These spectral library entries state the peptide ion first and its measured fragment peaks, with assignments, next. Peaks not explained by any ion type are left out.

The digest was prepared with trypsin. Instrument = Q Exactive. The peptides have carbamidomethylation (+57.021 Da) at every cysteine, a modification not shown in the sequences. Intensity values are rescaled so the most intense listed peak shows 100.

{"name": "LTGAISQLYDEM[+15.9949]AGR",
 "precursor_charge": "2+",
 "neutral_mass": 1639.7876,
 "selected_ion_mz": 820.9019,
 "x": [175.1188, 197.1271, 201.1236, 212.1019, 215.1384, 230.1133, 254.1505, 272.1609, 315.2030, 325.1899, 343.1975, 428.2887, 456.2837, 515.2571, 694.2855, 788.8989, 793.3463, 857.3429, 906.4334, 970.4374, 1034.4910, 1098.4823, 1121.5216, 1185.5189, 1234.6030],
 "relInt": [20, 15, 11, 14, 27, 51, 56, 18, 24, 20, 100, 15, 16, 26, 27, 29, 75, 62, 24, 26, 19, 19, 88, 82, 24],
 "assignment": ["y1", "b2-H2O", "internal-IS", "internal-TGA-H2O", "b2", "internal-TGA", "b3-H2O", "b3", "a4", "b4-H2O", "b4", "a5", "b5", "y5-CH4SO", "y6", "precursor-CH4SO(2+)", "y7-CH4SO", "y7", "y8-CH4SO", "y8", "y9-CH4SO", "y9", "y10-CH4SO", "y10", "y11-CH4SO"]}
How sure: 0.99

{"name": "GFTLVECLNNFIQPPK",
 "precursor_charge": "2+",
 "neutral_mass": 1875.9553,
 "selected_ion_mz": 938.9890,
 "x": [129.1027, 177.1025, 205.0975, 215.1396, 244.1664, 288.1352, 306.1461, 323.2078, 341.2191, 401.2193, 419.2300, 452.2526, 469.2764, 500.2806, 729.4236, 843.4767, 957.5203, 1230.6333, 1359.6876, 1458.7391],
 "relInt": [3, 4, 4, 5, 22, 23, 26, 3, 100, 18, 14, 14, 7, 4, 5, 5, 6, 19, 28, 14],
 "assignment": ["y1-H2O", "a2", "b2", "internal-TL", "y2", "b3-H2O", "b3", "y3-H2O", "y3", "b4-H2O", "b4", "y4-NH3", "y4", "b5-H2O", "y6", "y7", "y8", "y10", "y11", "y12"]}
How sure: 0.99

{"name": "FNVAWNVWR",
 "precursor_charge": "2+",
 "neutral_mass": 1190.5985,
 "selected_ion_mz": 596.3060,
 "x": [120.0813, 262.1183, 361.1901, 760.3886, 831.4299],
 "relInt": [100, 67, 13, 19, 39],
 "assignment": ["imm F", "b2", "b3", "y5", "b7"]}
How sure: 0.99